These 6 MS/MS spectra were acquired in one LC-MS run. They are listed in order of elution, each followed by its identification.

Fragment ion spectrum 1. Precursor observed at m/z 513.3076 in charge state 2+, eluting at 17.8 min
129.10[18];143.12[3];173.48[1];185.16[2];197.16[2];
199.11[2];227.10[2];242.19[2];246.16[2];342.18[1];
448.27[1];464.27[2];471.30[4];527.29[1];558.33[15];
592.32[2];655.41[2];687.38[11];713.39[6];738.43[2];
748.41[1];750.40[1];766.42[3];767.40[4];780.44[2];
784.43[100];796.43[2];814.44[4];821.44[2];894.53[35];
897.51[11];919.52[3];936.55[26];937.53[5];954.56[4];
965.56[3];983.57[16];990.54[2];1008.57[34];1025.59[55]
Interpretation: KLPESPKRA
Match probability: 99%
Modifications: none | Precursor mass error: -2.2 ppm | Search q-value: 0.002 | Protein match: Nucleolar transcription factor 1 (UBTF, P17480) | Position in protein: 480-488 | Organism: Homo sapiens
Fragment ions: 784.43 y7, 558.33 y5, 687.38 y6, 897.51 y8, 471.30 y4, 767.40 y7-NH3, 766.42 y7-H2O, 227.10 int. PE, 242.19 b2, 199.11 int. PE-CO, 246.16 y2

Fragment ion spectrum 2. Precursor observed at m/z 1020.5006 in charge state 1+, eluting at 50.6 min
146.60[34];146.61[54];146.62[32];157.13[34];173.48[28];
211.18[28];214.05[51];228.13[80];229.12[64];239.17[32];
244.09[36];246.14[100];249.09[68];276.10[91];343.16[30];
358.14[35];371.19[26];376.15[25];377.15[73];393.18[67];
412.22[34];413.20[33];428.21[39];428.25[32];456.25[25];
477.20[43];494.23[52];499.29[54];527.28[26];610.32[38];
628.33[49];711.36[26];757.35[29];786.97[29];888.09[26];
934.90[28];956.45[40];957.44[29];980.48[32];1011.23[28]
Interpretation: ALADGVTM(+15.99)QV
Match probability: 99%
Modifications: oxidation on M8 | Precursor mass error: -2.4 ppm | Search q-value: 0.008 | Protein match: Coatomer subunit gamma-2 (COPG2, Q9UBF2) | Position in protein: 844-853 | Organism: Homo sapiens
Fragment ions: 246.14 y2, 228.13 y2-H2O, 377.15 int. TM(+15.99)Q, 393.18 y3, 499.29 a6, 494.23 y4, 628.33 b7, 428.21 b5, 610.32 b7-H2O, 244.09 int. ADG, 157.13 a2, 343.16 int. ADGV, 757.35 b8-H2O, 711.36 b8-CH4SO, 371.19 b4, 527.28 b6

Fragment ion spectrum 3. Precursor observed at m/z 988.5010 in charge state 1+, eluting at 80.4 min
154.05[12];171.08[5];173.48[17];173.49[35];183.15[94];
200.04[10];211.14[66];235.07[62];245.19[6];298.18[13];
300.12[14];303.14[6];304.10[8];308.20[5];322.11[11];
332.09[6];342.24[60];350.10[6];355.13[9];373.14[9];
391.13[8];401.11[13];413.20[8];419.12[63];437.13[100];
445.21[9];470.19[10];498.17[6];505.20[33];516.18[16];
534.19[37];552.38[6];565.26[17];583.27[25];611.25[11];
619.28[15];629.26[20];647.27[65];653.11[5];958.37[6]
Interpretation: SM(+15.99)SDPIPII
Match probability: 99%
Modifications: oxidation on M2 | Precursor mass error: -1.0 ppm | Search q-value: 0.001 | Protein match: Unconventional myosin-X (MYO10, Q9HD67) | Position in protein: 1581-1589 | Organism: Homo sapiens
Fragment ions: 437.13 b4, 183.15 int. PI-CO, 211.14 int. PI, 647.27 b6, 419.12 b4-H2O, 235.07 b2, 342.24 y3, 534.19 b5, 583.27 b6-CH4SO, 629.26 b6-H2O, 516.18 b5-H2O, 619.28 a6, 300.12 int. SDP, 322.11 b3, 470.19 b5-CH4SO, 373.14 b4-CH4SO, 413.20 int. SDPI, 350.10 int. M(+15.99)SD, 332.09 int. M(+15.99)SD-H2O, 552.38 y5, 245.19 y2, 308.20 int. PIP, 171.08 b2-CH4SO

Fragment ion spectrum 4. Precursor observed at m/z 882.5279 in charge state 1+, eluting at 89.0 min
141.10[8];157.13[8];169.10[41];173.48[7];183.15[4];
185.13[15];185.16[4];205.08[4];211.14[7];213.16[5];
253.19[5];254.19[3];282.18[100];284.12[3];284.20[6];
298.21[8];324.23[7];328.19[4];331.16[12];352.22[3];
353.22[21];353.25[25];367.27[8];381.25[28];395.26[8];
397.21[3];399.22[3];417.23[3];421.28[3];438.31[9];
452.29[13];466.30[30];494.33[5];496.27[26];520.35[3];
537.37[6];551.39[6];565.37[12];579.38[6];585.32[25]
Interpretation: ALLPALVDA
Match probability: 95%
Modifications: none | Precursor mass error: -1.8 ppm | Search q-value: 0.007 | Protein match: AP-5 complex subunit zeta-1 (AP5Z1, O43299) | Position in protein: 452-460 | Organism: Homo sapiens
Fragment ions: 282.18 int. LPA, 466.30 b5, 381.25 int. PALV, 496.27 int. PALVD, 585.32 y6, 185.13 b2, 438.31 a5, 298.21 b3, 395.26 b4, 157.13 a2, 367.27 a4, 324.23 int. LLP, 579.38 b6, 551.39 a6, 284.20 int. ALV, 205.08 y2, 328.19 int. LVD, 399.22 y4-H2O, 417.23 y4

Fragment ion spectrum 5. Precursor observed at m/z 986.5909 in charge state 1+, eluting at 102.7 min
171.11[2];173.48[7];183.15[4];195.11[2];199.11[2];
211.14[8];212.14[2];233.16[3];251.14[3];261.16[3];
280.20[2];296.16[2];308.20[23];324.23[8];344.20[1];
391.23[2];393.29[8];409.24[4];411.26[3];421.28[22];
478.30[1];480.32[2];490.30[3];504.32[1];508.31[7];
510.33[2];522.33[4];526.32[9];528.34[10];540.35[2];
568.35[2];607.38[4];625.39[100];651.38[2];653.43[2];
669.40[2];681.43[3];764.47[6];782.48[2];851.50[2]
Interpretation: FLTPPLLSV
Match probability: 99%
Modifications: none | Precursor mass error: -1.2 ppm | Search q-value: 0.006 | Protein match: AP-2 complex subunit alpha-1 (AP2A1, O95782) | Position in protein: 834-842 | Organism: Homo sapiens
Fragment ions: 625.39 y6, 308.20 int. PPL, 421.28 int. PPLL, 528.34 y5, 211.14 int. PL, 324.23 int. PLL, 508.31 int. PPLLS, 764.47 b7-H2O, 409.24 int. LTPP, 607.38 y6-H2O, 183.15 int. PL-CO, 411.26 int. PLLS, 233.16 a2, 261.16 b2, 195.11 int. PP, 199.11 int. TP, 296.16 int. TPP, 651.38 b6-H2O, 782.48 b7, 171.11 int. TP-CO, 510.33 y5-H2O, 669.40 b6, 851.50 b8-H2O

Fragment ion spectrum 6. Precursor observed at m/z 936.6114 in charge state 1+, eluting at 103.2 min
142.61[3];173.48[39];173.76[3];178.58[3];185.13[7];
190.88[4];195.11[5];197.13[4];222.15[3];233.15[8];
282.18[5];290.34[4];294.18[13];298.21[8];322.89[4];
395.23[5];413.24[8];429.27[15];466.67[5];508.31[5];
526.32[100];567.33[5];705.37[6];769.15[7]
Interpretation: ALLLPPVTL
Match probability: 95%
Modifications: none | Precursor mass error: -1.5 ppm | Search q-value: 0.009 | Protein match: Nicotinate-nucleotide pyrophosphorylase [carboxylating] (QPRT, Q15274) | Position in protein: 7-15 | Organism: Homo sapiens
Fragment ions: 526.32 y5, 429.27 y4, 294.18 int. PPV, 298.21 b3, 233.15 y2, 185.13 b2, 195.11 int. PP, 395.23 int. PPVT, 508.31 y5-H2O, 197.13 int. PV

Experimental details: The sample originates from Homo sapiens. Proteolytic digestion was not part of the sample preparation. Measurements were performed with Orbitrap Fusion as the instrument.